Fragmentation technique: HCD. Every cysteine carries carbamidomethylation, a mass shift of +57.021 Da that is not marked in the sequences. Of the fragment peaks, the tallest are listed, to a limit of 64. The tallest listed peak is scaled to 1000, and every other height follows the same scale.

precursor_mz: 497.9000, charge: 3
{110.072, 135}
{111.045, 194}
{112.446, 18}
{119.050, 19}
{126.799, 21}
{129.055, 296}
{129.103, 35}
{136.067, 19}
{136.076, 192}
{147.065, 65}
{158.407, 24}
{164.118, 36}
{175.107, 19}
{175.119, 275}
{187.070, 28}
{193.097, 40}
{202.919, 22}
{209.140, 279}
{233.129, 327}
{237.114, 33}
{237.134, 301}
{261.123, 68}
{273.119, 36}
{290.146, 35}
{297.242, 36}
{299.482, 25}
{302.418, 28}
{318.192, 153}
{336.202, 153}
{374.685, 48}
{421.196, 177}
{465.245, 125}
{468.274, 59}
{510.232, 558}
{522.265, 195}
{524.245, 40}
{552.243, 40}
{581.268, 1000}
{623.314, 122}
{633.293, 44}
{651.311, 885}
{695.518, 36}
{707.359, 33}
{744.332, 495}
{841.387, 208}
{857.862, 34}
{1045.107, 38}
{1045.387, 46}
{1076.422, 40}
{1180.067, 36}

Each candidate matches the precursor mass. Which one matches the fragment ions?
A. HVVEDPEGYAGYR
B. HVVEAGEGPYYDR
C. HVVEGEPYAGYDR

HVVEGEPYAGYDR, candidate C. Matched fragment ions of the b and y series: 5 for A, 6 for B and 14 for C.

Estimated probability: 0.99
Peaks accounted for: H immonium 110.072, Y immonium 136.076, y1 175.119, internal EG 187.070, a2 209.140, b4++ 233.129, b2 237.134, internal PY 261.123, y2-NH3 273.119, y2 290.146, b3-H2O 318.192, b3 336.202, b7++ 374.685, y7++ 421.196, b4 465.245, y4 510.232, b5 522.265, internal PYAGY 552.243, y5 581.268, a6 623.314, b6-H2O 633.293, b6 651.311, y6 744.332, y7 841.387